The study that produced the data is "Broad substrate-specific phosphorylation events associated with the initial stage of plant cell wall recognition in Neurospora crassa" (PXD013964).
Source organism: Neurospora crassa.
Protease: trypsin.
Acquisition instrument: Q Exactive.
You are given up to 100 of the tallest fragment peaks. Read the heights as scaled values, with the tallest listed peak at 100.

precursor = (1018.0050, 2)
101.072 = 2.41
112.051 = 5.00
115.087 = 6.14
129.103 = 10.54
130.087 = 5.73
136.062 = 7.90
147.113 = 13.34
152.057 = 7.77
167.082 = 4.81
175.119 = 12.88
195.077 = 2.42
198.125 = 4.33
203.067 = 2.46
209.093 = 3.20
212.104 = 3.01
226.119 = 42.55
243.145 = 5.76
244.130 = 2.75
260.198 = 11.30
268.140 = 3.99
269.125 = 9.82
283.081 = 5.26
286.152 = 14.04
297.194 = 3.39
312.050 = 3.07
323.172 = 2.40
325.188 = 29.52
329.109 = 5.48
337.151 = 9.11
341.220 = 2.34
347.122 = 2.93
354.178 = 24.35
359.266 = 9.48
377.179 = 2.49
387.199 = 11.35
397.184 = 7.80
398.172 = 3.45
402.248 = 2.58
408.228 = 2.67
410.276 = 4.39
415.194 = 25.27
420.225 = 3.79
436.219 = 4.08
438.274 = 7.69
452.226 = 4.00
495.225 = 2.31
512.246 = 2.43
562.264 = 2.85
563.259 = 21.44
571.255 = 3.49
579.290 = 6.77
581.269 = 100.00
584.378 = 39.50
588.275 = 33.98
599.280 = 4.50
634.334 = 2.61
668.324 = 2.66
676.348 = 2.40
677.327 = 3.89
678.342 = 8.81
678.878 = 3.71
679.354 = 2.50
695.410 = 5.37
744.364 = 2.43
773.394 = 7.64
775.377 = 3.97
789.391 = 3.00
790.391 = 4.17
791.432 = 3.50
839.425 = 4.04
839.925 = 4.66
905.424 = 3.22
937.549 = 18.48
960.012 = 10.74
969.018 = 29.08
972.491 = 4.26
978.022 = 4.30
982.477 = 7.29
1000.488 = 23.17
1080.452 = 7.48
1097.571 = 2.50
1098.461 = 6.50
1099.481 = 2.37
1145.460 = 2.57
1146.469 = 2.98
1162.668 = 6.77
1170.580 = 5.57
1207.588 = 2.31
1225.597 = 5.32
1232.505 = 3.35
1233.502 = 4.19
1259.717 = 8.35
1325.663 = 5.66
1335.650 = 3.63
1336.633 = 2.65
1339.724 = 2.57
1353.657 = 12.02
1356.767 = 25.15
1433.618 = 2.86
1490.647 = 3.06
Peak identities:
b5-H3PO4+ 581.269
int. PQ 226.119
y5+ 584.378
int. PQV 325.188
parent-H3PO4++ 969.018
b3+ 415.194
y12+ 1356.767
int. QPQ 354.178
b9-H3PO4+ 1000.488
y8+ 937.549
b2+ 286.152
y1+ 147.113
b12-H3PO4+ 1353.657
a3+ 387.199
y2+ 260.198
y1-H2O+ 129.103
b2-NH3+ 269.125
y3+ 359.266
y11+ 1259.717
b3-H2O+ 397.184
int. PQVI 438.274
b9-H2O+ 1080.452
int. PQPQQ 579.290
y10+ 1162.668
b9+ 1098.461
y1-NH3+ 130.087
y6-NH3+ 695.410
b11-H3PO4+ 1225.597
b15-H3PO4++ isotope 839.925
int. PQ-CO 198.125
b15-H3PO4++ 839.425
b2-H2O+ 268.140
b7-H3PO4+ 775.377
b12-H3PO4++ 677.327
int. PPPQ 420.225
b3-NH3+ 398.172
b12-H2O+ 1433.618
b4+ 512.246
imm Q 101.072
int. PPQ 323.172
int. QVI 341.220
b4-NH3+ 495.225
Leading candidate: EREPS(ph)PPPQPQQPQVIK - 99%
PTMs: phosphorylation on S5
Formula: C86H140N25O30P
Calculated mass: 2033.9936 Da
Error: +0.9 ppm
Backbone bonds with an ion: 11 of 16
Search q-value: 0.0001